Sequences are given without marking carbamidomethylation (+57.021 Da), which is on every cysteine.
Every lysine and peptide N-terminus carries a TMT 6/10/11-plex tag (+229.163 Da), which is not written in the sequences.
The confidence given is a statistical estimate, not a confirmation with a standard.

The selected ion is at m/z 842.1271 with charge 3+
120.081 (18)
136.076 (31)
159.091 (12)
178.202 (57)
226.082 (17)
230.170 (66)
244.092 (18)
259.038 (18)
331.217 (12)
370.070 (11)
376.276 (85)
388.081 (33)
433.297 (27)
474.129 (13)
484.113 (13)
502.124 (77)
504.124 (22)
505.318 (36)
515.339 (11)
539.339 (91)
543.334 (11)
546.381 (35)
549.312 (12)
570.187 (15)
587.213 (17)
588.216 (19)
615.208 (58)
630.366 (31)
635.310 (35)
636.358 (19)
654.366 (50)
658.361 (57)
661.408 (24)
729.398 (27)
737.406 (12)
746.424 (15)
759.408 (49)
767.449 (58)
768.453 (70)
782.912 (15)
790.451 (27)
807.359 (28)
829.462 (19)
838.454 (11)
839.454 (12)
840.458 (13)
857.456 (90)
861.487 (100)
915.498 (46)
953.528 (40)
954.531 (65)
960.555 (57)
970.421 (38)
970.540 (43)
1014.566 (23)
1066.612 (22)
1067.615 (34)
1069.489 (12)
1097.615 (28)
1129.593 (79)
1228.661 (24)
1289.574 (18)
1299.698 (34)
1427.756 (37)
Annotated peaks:
- 376.276: y1
- 433.297: y2
- 546.381: y3
- 661.408: y4
- 790.451: y5
- 861.487: y6
- 960.555: y7
- 1097.615: y8
- 549.312: y8++
- 331.217: b1
- 515.339: b3
- 630.366: b4
- 759.408: b5
- 915.498: b7
- 1014.566: b8
- 1129.593: b9
- 1228.661: b10
- 1299.698: b11
- 1427.756: b12
- 782.912: b13++
- 840.458: b6-H2O
- 230.170: intact tag
Matches:
1. TLADEVGVDVAQHVAEDLGK 0.99
PTMs: only the fixed ones | Molecular formula: C104[13C]8H184N26[15N]2O37 | Precursor error: +0.3 ppm | Species: Mus musculus | Cleavage: one end was not made by the enzyme | Order not fixed by the main ion series: L2-A3, V6-G7

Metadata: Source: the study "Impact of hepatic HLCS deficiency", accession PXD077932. Sample organism: Mus musculus. Experimental condition: run type: fraction series; material: liver; genotype: Hlcs floxed; time: 24 h fasted; tmt mix: eGFP-injected control and iCre-injected Hlcs liver knockout; fraction: 15. Proteolysis: trypsin. For these measurements the instrument was Orbitrap Fusion Lumos and fragmentation was done by HCD.